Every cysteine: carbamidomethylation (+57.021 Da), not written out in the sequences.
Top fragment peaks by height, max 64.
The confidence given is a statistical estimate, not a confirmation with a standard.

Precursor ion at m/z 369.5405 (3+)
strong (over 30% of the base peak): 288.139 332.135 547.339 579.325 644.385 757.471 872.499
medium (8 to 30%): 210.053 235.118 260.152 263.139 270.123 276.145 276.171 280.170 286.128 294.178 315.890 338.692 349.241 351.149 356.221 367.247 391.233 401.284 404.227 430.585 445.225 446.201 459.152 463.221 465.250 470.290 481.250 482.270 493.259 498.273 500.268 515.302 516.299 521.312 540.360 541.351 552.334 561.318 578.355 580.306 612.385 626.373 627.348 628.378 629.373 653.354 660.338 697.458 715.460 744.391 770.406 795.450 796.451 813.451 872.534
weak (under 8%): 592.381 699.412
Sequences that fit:
* HPDLPRPFK - very strong
Molecular formula: C52H79N15O12; Calculated mass: 1105.6033 Da; Share of listed intensity explained: 40%; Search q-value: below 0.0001; Protein: Amino acid permease (CCNA_01242, A0A0H3C7N3); Location: 445-453; Taxon: Caulobacter vibrioides; Precursor neutral mass: 1105.600 Da; Order not shown by the fragments: H1-P2, F8-K9
Identified fragments:
294.178  y2
391.233  y3
547.339  y4
644.385  y5
757.471  y6
872.499  y7
235.118  b2
463.221  b4
276.171  y2-H2O
332.135  b3-H2O
445.225  b4-H2O
482.270  int(DLPR)
579.325  int(PDLPR)

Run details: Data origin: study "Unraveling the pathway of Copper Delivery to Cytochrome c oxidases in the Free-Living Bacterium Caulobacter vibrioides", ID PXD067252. Origin (species): Caulobacter vibrioides NA1000. Sample conditions: strain: NA1000; material: whole cells. Digestion: trypsin. Mass spectrometer used: timsTOF Pro.